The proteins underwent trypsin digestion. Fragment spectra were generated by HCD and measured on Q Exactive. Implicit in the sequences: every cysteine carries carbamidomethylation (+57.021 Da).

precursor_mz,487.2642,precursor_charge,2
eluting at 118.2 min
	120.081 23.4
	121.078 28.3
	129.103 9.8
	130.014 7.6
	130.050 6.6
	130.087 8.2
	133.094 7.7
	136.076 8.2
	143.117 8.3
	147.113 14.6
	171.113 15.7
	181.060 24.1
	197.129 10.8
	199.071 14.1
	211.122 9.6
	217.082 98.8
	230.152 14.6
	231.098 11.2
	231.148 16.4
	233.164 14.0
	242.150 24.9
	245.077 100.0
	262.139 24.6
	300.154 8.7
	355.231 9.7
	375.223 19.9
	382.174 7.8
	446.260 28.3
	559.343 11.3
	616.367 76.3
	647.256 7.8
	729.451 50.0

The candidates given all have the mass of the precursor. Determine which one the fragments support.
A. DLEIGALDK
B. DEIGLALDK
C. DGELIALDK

B, i.e. DEIGLALDK. The number of matched b and y ions is 5 for A, 8 for B and 5 for C.

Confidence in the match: 99%
Peak assignments:
y1-H2O	129.10
y1-NH3	130.09
internal-IG-CO	143.12
y1	147.11
internal-IG	171.11
a2	217.08
internal-GLA	242.15
b2	245.08
y2	262.14
internal-EIG	300.15
internal-IGLA	355.23
y3	375.22
y4	446.26
y5	559.34
y6	616.37
y7	729.45